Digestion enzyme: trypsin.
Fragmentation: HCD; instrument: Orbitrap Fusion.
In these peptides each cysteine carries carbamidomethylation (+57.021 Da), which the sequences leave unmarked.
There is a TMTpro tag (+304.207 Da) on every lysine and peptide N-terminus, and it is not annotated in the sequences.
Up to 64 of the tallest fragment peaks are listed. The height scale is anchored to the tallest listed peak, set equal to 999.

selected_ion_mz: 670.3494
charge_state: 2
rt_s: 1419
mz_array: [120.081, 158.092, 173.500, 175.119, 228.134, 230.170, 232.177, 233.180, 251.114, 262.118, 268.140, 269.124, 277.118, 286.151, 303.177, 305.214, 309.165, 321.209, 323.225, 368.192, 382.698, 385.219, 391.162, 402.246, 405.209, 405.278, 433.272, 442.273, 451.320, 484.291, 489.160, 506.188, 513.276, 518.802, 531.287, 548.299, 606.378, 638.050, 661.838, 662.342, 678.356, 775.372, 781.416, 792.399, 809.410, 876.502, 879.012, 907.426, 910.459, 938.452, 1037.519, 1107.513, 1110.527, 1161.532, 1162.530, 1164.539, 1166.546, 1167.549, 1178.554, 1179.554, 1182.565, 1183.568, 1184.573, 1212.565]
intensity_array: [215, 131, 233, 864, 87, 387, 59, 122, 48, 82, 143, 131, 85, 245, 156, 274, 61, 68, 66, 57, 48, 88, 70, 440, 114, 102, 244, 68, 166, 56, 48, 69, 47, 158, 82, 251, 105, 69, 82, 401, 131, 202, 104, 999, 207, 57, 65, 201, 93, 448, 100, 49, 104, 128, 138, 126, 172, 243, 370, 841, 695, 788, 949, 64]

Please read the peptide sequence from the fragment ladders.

Precursor: m/z 670.3494; charge: 2+; neutral mass: 1338.684 Da.

The y ions, taken from the C-terminus, build up from water plus a proton (19.018):
y1 175.119: +156.101 = R
y2 303.177: +128.058 = Q
y3 402.246: +99.069 = V
y4 531.287: +129.041 = E
y5 678.356: +147.069 = F
y6 792.399: +114.043 = N
y7 907.426: +115.027 = D
Last y ion to MH+: 432.27 = Q with the terminal +304.21

Take a proton (1.007) as the start and read the b series from the N-terminus:
b1 433.272: +432.265 = Q with the terminal +304.21
b2 548.299: +115.027 = D
b3 662.342: +114.043 = N
b4 809.410: +147.068 = F
b5 938.452: +129.042 = E
b6 1037.519: +99.067 = V
Subtracting water and the last b ion from MH+: 284.16 = tentatively Q + R, order unknown

The spectrum matches QDNFEVQR, whose calculated mass is 1338.685 Da.

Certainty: 0.99
Annotation: 792.40 [y6] | 175.12 [y1] | 938.45 [b5] | 402.25 [y3] | 662.34 [b3] | 305.21 [tag ion] | 548.30 [b2] | 286.15 [y2-NH3] | 433.27 [b1] | 120.08 [F immonium] | 809.41 [b4] | 775.37 [y6-NH3] | 907.43 [y7] | 303.18 [y2] | 158.09 [y1-NH3] | 678.36 [y5] | 781.42 [a4] | 405.28 [a1] | 1037.52 [b6] | 910.46 [a5] | 385.22 [y3-NH3] | 228.13 [int VQ] | 277.12 [int FE] | 262.12 [int NF] | 531.29 [y4] | 661.84 [p-NH3++] | 391.16 [int NFE] | 506.19 [int DNFE] | 513.28 [y4-H2O]